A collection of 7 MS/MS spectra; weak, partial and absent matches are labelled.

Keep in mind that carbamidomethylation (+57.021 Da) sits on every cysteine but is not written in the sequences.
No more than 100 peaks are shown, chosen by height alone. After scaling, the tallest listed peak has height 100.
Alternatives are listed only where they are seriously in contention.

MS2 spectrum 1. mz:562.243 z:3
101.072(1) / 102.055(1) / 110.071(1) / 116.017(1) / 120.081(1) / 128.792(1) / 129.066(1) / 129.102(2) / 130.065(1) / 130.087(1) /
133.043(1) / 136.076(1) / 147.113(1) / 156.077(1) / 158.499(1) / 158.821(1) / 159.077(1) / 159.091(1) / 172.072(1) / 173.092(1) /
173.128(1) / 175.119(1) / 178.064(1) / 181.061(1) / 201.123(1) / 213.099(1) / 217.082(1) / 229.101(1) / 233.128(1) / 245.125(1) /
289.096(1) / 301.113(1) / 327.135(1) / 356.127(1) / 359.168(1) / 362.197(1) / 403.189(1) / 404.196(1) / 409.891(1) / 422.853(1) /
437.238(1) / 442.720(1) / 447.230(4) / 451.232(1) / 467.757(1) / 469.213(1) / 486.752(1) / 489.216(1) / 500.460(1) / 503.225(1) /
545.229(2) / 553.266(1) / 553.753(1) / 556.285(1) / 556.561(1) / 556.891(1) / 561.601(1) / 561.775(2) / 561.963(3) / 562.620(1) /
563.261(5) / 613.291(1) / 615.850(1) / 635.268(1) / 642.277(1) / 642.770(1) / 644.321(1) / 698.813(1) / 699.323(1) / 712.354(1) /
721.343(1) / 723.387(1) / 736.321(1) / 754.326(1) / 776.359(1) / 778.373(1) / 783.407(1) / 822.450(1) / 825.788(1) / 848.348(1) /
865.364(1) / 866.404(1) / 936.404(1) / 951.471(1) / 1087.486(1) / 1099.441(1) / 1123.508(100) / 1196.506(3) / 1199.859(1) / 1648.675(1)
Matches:
  CQLSPYCKDEPCK [probable]
Identified fragments:
ion	m/z
y1	147.113
y3	404.196
y6	776.359
y7	936.404
y8	1099.441
y9	1196.506
y10++	642.277
y11++	698.813
b2	289.096
b4	489.216
y1-H2O	129.102
y1-NH3	130.087
y12-NH3++	754.326
a1	133.043
prec-NH3+++	556.561
Imm-Q	101.072
Imm-E	102.055
Imm-Y	136.076
prec-NH3+++ isotope	556.891

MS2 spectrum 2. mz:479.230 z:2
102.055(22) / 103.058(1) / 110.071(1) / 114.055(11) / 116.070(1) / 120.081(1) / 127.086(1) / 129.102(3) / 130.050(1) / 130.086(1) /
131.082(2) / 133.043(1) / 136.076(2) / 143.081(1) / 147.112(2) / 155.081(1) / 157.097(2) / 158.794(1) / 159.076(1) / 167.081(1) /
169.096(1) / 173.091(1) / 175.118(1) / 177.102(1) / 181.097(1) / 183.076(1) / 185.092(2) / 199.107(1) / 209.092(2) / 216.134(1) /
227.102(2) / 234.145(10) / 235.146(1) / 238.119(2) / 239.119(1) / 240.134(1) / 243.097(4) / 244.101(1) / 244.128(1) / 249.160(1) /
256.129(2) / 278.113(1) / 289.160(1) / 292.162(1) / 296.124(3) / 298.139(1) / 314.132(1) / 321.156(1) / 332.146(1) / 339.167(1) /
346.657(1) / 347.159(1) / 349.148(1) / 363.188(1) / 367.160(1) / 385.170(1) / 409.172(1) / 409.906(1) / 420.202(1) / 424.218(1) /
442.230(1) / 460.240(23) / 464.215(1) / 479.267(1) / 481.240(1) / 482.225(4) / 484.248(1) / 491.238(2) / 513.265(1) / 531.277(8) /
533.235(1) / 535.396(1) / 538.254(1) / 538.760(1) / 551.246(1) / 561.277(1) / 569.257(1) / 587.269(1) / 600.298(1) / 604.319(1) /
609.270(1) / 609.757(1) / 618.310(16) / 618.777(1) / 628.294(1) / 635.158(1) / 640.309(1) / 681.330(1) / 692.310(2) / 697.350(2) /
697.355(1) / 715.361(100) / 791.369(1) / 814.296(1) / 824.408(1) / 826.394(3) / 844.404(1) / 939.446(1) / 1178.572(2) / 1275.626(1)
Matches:
  (ac)-AEPSAPESK [secure]
Identified fragments:
ion	m/z
y1	147.112
y2	234.145
y3	363.188
y4	460.240
y5	531.277
y6	618.310
y7	715.361
y8	844.404
b1	114.055
b2	243.097
y1-H2O	129.102
y1-NH3	130.086
y2-H2O	216.134
y4-H2O	442.230
y5-H2O	513.265
y6-H2O	600.298
y7-H2O	697.350
y8-H2O	826.394
b4-H2O	409.172
internal SA-CO	131.082
internal PS-CO	157.097
internal SA	159.076
internal PS-H2O	167.081
internal AP	169.096
internal PS	185.092
internal EP-CO	199.107
internal EP-H2O	209.092
internal EP	227.102
internal PSA-H2O	238.119
internal PSA	256.129
internal EPS-H2O	296.124
internal APE	298.139
internal EPS	314.132
internal EPSA	385.170
internal PSAPE	482.225
internal PSAPES	569.257
Imm-E	102.055
Imm-E isotope	103.058
y2 isotope	235.146
b2 isotope	244.101

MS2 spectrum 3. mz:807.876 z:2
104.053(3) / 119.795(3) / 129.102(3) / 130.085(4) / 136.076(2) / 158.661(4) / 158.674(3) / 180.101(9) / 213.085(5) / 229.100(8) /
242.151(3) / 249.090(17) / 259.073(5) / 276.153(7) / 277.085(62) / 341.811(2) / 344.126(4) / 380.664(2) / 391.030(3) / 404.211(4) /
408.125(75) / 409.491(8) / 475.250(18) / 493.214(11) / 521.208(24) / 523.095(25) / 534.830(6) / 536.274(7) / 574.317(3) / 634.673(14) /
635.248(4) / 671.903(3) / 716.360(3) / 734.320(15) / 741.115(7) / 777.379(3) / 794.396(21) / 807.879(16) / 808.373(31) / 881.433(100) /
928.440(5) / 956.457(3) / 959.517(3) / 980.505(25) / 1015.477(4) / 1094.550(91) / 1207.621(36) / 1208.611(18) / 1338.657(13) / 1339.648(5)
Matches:
  M(ox)EMINVSGYVAQEK [secure]
Identified fragments:
ion	m/z
y2	276.153
y3	404.211
y4	475.250
y5	574.317
y7	794.396
y8	881.433
y9	980.505
y10	1094.550
y11	1207.621
y12	1338.657
b2	277.085
b3	408.125
b4	521.208
b5	635.248
b6	734.320
y1-H2O	129.102
y1-NH3	130.085
y7-NH3	777.379
b2-CH4SO	213.085
b2-H2O	259.073
b3-CH4SO	344.126
a2	249.090
a4	493.214
prec++	807.879
Imm-M	104.053
Imm-Y	136.076

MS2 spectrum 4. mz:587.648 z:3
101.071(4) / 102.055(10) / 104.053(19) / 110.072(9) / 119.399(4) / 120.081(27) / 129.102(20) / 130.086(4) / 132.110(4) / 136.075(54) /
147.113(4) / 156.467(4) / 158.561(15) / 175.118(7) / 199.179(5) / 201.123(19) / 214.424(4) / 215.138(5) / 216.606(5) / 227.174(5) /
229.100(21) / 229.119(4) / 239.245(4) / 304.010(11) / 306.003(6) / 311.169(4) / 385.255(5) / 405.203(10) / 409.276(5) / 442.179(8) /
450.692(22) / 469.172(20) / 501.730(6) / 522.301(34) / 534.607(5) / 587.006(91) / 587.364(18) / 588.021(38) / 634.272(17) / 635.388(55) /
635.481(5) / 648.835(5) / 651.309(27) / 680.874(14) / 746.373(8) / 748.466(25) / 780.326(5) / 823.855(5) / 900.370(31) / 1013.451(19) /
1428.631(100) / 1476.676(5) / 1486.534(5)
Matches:
  NEQRENELIISFLR [probable]
Identified fragments:
ion	m/z
y1	175.118
y4	522.301
y5	635.388
y6	748.466
b7	900.370
b7++	450.692
b8	1013.451
b7-NH3++	442.179
Imm-Q	101.071
Imm-E	102.055
Imm-F	120.081

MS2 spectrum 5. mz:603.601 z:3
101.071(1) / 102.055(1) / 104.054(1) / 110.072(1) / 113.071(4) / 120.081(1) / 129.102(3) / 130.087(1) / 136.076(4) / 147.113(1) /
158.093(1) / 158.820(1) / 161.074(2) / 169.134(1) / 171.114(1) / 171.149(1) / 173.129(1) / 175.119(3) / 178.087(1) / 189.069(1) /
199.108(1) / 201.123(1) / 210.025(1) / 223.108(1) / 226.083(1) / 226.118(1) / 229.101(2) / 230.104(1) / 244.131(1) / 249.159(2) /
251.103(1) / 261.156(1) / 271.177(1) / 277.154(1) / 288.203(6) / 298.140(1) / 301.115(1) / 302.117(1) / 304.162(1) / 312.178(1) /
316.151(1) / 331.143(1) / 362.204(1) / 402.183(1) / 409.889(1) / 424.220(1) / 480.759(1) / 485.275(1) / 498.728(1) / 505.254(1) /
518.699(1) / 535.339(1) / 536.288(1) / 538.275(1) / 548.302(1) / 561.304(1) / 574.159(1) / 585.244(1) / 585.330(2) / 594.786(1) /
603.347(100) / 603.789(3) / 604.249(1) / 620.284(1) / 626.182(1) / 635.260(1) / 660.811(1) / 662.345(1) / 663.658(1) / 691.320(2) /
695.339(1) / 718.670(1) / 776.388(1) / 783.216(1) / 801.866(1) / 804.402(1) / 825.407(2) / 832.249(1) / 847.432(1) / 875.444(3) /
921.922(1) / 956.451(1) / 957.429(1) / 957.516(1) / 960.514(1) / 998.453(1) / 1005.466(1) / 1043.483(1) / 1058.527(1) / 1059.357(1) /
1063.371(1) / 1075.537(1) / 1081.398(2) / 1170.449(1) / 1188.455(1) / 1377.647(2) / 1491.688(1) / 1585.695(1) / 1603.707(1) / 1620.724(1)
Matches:
  GMENGNMDLASQEKER [secure]
Identified fragments:
ion	m/z
y1	175.119
y2	304.162
y4	561.304
y6	776.388
y7	847.432
y7++	424.220
y8	960.514
y8++	480.759
y9	1075.537
y9++	538.275
y11++	660.811
y12	1377.647
y13	1491.688
y14	1620.724
b2	189.069
y1-NH3	158.093
y9-NH3	1058.527
y10-H2O++	594.786
y14-NH3	1603.707
y14-H2O++	801.866
b8-NH3	832.249
a2	161.074
internal ENG	301.115
Imm-Q	101.071
Imm-E	102.055
Imm-M	104.054

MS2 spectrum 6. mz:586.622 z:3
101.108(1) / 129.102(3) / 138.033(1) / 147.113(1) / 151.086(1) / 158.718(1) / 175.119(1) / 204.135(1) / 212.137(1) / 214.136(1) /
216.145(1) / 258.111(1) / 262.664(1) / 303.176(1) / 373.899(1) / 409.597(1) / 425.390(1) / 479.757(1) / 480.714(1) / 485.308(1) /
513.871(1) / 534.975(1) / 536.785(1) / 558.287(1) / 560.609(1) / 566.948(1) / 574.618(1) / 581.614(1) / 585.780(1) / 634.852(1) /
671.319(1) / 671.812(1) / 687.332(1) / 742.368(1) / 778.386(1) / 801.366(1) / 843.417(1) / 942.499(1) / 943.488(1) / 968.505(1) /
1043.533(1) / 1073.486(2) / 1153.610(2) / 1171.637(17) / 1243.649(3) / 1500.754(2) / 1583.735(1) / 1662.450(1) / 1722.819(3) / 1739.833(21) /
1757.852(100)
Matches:
  QEAADRERQEELQR [uncertain]
Identified fragments:
ion	m/z
y1	175.119
y2	303.176
y7++	479.757
y9	1243.649
y12	1500.754
b2	258.111
b6	671.319
b11++	671.812
b13	1583.735
y12-NH3++	742.368
prec	1757.852

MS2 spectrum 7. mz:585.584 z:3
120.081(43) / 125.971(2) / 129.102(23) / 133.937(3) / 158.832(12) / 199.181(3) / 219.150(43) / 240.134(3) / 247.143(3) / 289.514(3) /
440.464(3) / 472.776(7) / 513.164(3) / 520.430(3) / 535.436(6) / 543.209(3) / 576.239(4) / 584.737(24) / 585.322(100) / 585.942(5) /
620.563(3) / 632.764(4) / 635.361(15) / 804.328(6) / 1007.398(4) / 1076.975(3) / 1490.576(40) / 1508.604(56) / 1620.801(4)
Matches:
  FVEDEKDEEDNETR [probable]
Identified fragments:
ion	m/z
y8	1007.398
y10++	632.764
y12	1508.604
y13++	804.328
b2	247.143
y12-H2O	1490.576
a2	219.150
Imm-F	120.081

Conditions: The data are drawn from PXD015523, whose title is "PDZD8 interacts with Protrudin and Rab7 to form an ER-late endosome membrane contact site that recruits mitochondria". The sample was sourced from Homo sapiens. Protease for the digest: trypsin. MS/MS acquired on Q Exactive Plus. Where isotope peaks gave a fragment's charge, it was converted to its singly charged m/z.